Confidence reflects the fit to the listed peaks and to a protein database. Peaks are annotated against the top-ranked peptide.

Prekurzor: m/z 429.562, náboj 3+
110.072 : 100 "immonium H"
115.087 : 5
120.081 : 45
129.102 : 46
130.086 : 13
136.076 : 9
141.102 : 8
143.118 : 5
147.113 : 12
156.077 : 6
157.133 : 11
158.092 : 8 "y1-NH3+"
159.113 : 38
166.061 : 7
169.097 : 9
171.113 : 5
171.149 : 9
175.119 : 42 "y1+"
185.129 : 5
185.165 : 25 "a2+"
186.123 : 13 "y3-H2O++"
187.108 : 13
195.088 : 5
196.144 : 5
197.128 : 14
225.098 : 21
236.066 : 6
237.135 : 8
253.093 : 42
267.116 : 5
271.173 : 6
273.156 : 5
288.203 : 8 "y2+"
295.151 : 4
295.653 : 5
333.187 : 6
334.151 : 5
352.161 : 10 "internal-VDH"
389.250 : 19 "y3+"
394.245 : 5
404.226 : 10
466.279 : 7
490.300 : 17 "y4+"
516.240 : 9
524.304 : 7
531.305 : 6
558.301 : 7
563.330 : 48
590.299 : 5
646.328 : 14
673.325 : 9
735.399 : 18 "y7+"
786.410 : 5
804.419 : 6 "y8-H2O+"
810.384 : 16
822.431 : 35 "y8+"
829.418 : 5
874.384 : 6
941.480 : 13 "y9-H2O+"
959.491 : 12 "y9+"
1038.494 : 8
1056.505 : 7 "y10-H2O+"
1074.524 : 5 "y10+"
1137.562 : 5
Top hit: IVDHSGSTTTLR
Posterior probability: 0.99
Formula: C53H91N17O20 | Theoretical neutral mass: 1285.6626 Da | Share of listed intensity explained: 38% | Measured neutral mass: 1285.664 Da

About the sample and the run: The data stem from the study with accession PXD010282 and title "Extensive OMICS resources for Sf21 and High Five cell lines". The study's record names Spodoptera frugiperda and Trichoplusia ni. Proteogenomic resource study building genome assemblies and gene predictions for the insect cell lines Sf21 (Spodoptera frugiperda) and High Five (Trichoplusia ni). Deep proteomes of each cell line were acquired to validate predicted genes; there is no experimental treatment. Experimental condition: strain: Sf21; material: cells; extract: tryptic peptides, high pH reversed-phase prefractionated; method: MaxQuant Andromeda peak list, HCD FTMS. Enzyme: trypsin. The peak lists were processed by MaxQuant, which moves fragments of known charge to their 1+ m/z.